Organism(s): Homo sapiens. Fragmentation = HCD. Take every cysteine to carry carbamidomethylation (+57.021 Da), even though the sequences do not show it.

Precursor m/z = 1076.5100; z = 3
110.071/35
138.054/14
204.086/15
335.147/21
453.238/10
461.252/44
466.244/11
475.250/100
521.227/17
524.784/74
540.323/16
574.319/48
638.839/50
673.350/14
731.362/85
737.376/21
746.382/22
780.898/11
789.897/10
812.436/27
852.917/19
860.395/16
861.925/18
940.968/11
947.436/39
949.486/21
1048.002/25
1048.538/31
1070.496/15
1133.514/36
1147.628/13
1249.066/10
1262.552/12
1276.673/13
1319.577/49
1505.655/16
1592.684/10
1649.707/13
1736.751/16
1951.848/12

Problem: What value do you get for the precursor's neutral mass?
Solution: Using (m/z − 1.00728) × 3, the mass is 3226.508 Da.

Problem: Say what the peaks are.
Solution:
335.147	y_2 +CR
521.227	y_3 +W
731.362	y_5 +PL
860.395	y_6 +E
947.436	y_7 +S
1133.514	y_8 +W
1262.552	y_9 +E
1319.577	y_10 +G
1505.655	y_11 +W
1592.684	y_12 +S
1649.707	y_13 +G
1736.751	y_14 +S
1951.848	y_16 +SQ
540.323	b_5
812.436	b_8 +GNT
949.486	b_9 +H
475.250	b_9(2+)
524.784	b_10(2+) +V
1147.628	b_11 +V
574.319	b_11(2+)
1276.673	b_12 +E
638.839	b_12(2+)
746.382	b_14(2+) +SQ
789.897	b_15(2+) +S
861.925	b_17(2+) +GS
1048.002	b_20(2+) +WGE
1249.066	b_23(2+) +WSE
466.244	b_9-18(2+)
673.350	b_13-18(2+)
737.376	b_14-18(2+)
780.898	b_15-18(2+)
852.917	b_17-18(2+)
1070.496	parent-18(3+)
110.071	immonium H

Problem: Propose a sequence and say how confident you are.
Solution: RGNVLGNTHVVESQSGSWGEWSEPLWCR
Assignment confidence: 0.99

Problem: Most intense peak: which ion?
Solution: The peak at m/z 475.250 is assigned to b_9(2+), which represents the first 9 residues (RGNVLGNTH), charge 2+.

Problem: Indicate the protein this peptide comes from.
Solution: Vitelline membrane outer layer protein 1 homolog (VMO1, Q7Z5L0), residues 88 to 115.

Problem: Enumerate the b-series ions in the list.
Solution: b5, b8, b9, b10, b11, b12, b14, b15, b17, b20 and b23.